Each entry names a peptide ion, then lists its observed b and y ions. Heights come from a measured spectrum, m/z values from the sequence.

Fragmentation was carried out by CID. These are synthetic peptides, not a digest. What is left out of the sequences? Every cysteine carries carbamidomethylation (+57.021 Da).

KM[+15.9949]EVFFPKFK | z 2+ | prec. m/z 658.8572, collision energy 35
276.138 ... 13 [b2]
294.181 ... 59 [y2]
326.162 ... 11 [b5^2]
333.702 ... 4 [y5^2]
405.180 ... 3 [b3]
407.237 ... 51 [y6^2]
448.223 ... 5 [b7^2]
504.249 ... 21 [b4]
512.270 ... 29 [b8^2]
519.329 ... 5 [y4]
521.292 ... 74 [y8^2]
585.804 ... 19 [b9^2]
594.810 ... 100 [y9^2]
651.317 ... 63 [b5]
666.397 ... 2 [y5]
798.385 ... 2 [b6]
813.466 ... 4 [y6]
895.438 ... 15 [b7]
912.534 ... 3 [y7]
1023.533 ... 53 [b8]
1041.577 ... 26 [y8]
1170.602 ... 14 [b9]
1188.612 ... 7 [y9]

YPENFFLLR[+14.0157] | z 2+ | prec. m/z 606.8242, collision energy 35
189.135 ... 4 [y1]
261.123 ... 8 [b2]
302.219 ... 8 [y2]
390.166 ... 8 [b3]
415.303 ... 13 [y3]
476.766 ... 2 [y7^2]
504.209 ... 7 [b4]
525.293 ... 100 [y8^2]
562.371 ... 42 [y4]
651.277 ... 4 [b5]
709.440 ... 26 [y5]
798.346 ... 2 [b6]
823.482 ... 34 [y6]
911.430 ... 2 [b7]
952.525 ... 32 [y7]
1024.514 ... 4 [b8]
1049.578 ... 6 [y8]

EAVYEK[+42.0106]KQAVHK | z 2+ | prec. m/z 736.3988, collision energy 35
284.172 ... 26 [y2]
300.155 ... 17 [b3]
381.687 ... 3 [b6^2]
383.240 ... 9 [y3]
440.772 ... 4 [y7^2]
445.735 ... 6 [b7^2]
454.277 ... 24 [y4]
463.219 ... 15 [b4]
505.293 ... 6 [y8^2]
509.764 ... 3 [b8^2]
545.282 ... 9 [b9^2]
582.336 ... 38 [y5]
586.825 ... 80 [y9^2]
592.261 ... 7 [b5]
594.817 ... 2 [b10^2]
636.359 ... 50 [y10^2]
663.346 ... 100 [b11^2]
671.878 ... 20 [y11^2]
710.431 ... 47 [y6]
762.367 ... 20 [b6]
880.536 ... 54 [y7]
890.462 ... 14 [b7]
1009.579 ... 38 [y8]
1018.520 ... 22 [b8]
1089.557 ... 16 [b9]
1172.642 ... 29 [y9]
1188.626 ... 93 [b10]
1271.711 ... 1 [y10]
1325.685 ... 18 [b11]
1342.748 ... 1 [y11]

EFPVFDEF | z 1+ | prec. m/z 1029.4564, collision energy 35
410.156 ... 2 [y3]
473.239 ... 4 [b4]
557.224 ... 11 [y4]
620.308 ... 6 [b5]
735.335 ... 7 [b6]
753.345 ... 100 [y6]
864.377 ... 25 [b7]

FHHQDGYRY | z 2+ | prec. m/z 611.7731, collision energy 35
285.135 ... 75 [b2]
338.182 ... 1 [y2]
422.194 ... 10 [b3]
469.709 ... 41 [y7^2]
501.246 ... 2 [y3]
521.236 ... 12 [b8^2]
538.239 ... 19 [y8^2]
550.252 ... 5 [b4]
558.267 ... 25 [y4]
665.279 ... 11 [b5]
673.294 ... 11 [y5]
801.353 ... 25 [y6]
885.364 ... 3 [b7]
938.411 ... 100 [y7]

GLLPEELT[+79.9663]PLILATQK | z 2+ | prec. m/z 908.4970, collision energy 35
376.219 ... 4 [y3]
447.256 ... 3 [y4]
560.340 ... 9 [y5]
639.335 ... 4 [b6]
673.424 ... 3 [y6]
718.376 ... 16 [y12^2]
752.419 ... 4 [b7]
766.902 ... 100 [y13^2]
786.508 ... 2 [y7]
823.444 ... 15 [y14^2]
879.986 ... 9 [y15^2]
883.561 ... 19 [y8]
1064.575 ... 6 [y9]
1143.570 ... 1 [b10]
1177.659 ... 5 [y10]
1256.654 ... 4 [b11]
1369.738 ... 2 [b12]
1440.775 ... 2 [b13]
1532.797 ... 3 [y13]

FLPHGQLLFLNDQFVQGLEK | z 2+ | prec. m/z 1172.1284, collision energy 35
446.261 ... 5 [y4]
495.271 ... 2 [b4]
574.320 ... 5 [y5]
673.388 ... 4 [y6]
680.352 ... 4 [b6]
775.914 ... 1 [y13^2]
793.436 ... 12 [b7]
820.456 ... 4 [y7]
906.520 ... 17 [b8]
948.515 ... 12 [y8]
949.502 ... 6 [b16^2]
978.012 ... 2 [b17^2]
993.526 ... 2 [y17^2]
1034.554 ... 5 [b18^2]
1042.052 ... 100 [y18^2]
1053.588 ... 15 [b9]
1063.542 ... 7 [y9]
1099.076 ... 3 [b19^2]
1177.585 ... 6 [y10]
1280.715 ... 4 [b11]
1290.669 ... 18 [y11]
1395.742 ... 9 [b12]
1437.737 ... 25 [y12]
1523.801 ... 2 [b13]
1550.821 ... 13 [y13]
1663.905 ... 6 [y14]
1670.869 ... 3 [b14]
1769.937 ... 5 [b15]
1791.964 ... 2 [y15]
1848.985 ... 10 [y16]
1897.996 ... 3 [b16]
1986.044 ... 1 [y17]

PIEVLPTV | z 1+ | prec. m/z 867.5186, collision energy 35
316.187 ... 6 [y3]
340.187 ... 24 [b3]
429.271 ... 9 [y4]
439.255 ... 52 [b4]
528.339 ... 2 [y5]
552.339 ... 100 [b5]
649.392 ... 5 [b6]
750.440 ... 10 [b7]